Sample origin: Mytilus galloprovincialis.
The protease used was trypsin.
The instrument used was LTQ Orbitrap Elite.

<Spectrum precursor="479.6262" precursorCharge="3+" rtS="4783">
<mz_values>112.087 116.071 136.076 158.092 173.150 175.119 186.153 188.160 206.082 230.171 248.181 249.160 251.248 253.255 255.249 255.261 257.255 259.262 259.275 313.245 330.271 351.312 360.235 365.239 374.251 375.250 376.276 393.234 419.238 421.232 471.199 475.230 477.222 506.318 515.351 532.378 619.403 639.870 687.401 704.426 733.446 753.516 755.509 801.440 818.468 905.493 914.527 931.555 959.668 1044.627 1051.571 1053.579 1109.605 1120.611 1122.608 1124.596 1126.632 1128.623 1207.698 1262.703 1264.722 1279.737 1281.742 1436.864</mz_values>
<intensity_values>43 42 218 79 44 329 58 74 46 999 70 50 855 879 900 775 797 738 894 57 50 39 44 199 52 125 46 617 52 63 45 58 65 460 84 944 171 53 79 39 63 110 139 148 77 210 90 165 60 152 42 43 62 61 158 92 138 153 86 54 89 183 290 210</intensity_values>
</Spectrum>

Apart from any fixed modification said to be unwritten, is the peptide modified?
Yes. To be listed: a TMT 6/10/11-plex tag on the N-terminus and a TMT 6/10/11-plex tag on K7.

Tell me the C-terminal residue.
The residue is arginine (R).

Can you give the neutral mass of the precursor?
1435.857 Da, which is the difference m/z − 1.00728 multiplied by 3.

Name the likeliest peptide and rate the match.
1. (+229.16)-YILNGDK(+229.16)R (confidence 99%)

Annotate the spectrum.
  112.09 imm. R-NH3
  136.08 imm. Y
  158.09 y1-NH3
  175.12 y1
  230.17 tag ion
  365.24 a1
  393.23 b1
  506.32 b2
  515.35 y2-NH3
  532.38 y2
  619.40 b3
  687.40 y4-NH3
  704.43 y4
  733.45 b4
  801.44 y5-NH3
  818.47 y5
  905.49 b6
  914.53 y6-NH3
  931.56 y6
  1436.86 parent

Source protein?
Vitellogenin (MGAL_10B083961, A0A8B6F3S5), residues 254 to 261 (other genes whose proteins hold it: 1).

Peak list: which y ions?
y1, y2, y4, y5 and y6.

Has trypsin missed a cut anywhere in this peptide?
Missed cleavage count: 1; located after K7.

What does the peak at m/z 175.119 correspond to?
Peak at m/z 175.119, assigned y1: the last residue (R), charge 1+.